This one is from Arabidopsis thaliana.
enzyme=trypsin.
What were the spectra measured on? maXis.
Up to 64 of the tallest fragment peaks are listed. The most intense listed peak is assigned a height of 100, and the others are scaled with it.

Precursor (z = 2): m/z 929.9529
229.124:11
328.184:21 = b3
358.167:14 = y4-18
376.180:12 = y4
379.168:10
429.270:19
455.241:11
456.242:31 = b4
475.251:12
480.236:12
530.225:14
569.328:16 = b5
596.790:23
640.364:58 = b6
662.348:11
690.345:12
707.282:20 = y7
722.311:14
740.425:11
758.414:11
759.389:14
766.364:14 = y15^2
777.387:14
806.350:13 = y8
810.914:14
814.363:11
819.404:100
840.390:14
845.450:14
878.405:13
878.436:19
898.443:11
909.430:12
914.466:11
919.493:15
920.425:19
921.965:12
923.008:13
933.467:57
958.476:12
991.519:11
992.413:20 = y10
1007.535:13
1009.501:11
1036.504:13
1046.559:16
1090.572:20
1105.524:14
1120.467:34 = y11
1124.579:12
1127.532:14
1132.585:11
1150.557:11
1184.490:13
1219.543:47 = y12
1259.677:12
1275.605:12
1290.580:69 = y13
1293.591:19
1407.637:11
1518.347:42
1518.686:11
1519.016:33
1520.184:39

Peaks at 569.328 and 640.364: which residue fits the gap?
The separation is 71.036, consistent with alanine (A) at residue mass 71.037.

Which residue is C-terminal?
Lysine (K)

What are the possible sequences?
DLVQIAVQDAVDSEDGGK (almost certain, 99%)

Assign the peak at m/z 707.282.
The ion at m/z 707.282 is y7, corresponding to the last 7 residues (DSEDGGK), charge 1+.

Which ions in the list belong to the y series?
y4, y7, y8, y10, y11, y12, y13 and y15.

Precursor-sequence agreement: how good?
Using the theoretical m/z of 929.9551, one obtains an error of -2.3 ppm.